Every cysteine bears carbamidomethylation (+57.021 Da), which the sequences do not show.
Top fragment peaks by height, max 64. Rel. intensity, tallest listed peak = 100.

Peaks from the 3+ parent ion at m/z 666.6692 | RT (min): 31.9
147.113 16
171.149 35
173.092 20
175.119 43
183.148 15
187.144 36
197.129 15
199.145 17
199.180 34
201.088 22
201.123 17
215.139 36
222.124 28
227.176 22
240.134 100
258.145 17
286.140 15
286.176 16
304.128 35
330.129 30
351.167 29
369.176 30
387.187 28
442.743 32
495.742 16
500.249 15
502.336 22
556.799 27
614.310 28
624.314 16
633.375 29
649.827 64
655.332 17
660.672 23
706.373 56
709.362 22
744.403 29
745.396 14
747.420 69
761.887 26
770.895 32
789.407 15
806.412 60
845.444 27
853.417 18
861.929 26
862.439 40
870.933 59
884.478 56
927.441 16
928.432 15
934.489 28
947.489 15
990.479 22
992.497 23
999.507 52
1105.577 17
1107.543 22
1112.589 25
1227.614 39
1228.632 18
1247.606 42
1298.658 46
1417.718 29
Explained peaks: 175.119 [y1], 502.336 [y4], 633.375 [y5], 747.420 [y6], 884.478 [y7], 442.743 [y7²⁺], 1112.589 [y9], 556.799 [y9²⁺], 1227.614 [y10], 614.310 [y10²⁺], 1298.658 [y11], 649.827 [y11²⁺], 706.373 [y12²⁺], 770.895 [y13²⁺], 806.412 [y14²⁺], 870.933 [y15²⁺], 258.145 [b2], 387.187 [b3], 999.507 [b9], 500.249 [b9²⁺], 761.887 [y13-H2O²⁺], 861.929 [y15-H2O²⁺], 240.134 [b2-H2O], 369.176 [b3-H2O], 660.672 [precursor-H2O³⁺], 173.092 [internal-EA-CO], 187.144 [internal-TL-CO], 197.129 [internal-TL-H2O], 199.180 [internal-LL-CO], 201.088 [internal-EA], 215.139 [internal-TL], 227.176 [internal-LL], 330.129 [internal-EAE]
Proposed peptide: EKEAEIADLDHNMTLLR (confidence 99%)
Modified residues: none | Formula: C84H140N24O30S | Precursor mass error: -1.5 ppm | Share of listed intensity explained: 64% | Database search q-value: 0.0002 | From protein: Uncharacterized protein (pdam_00001018, A0A3M6T619)

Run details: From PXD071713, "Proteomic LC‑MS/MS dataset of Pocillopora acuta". The sample material stems from Pocillopora acuta. The sample: material: whole larvae (pool of 10); time: stage 4 settler. Protease used: trypsin. Acquisition: HCD on Q Exactive HF.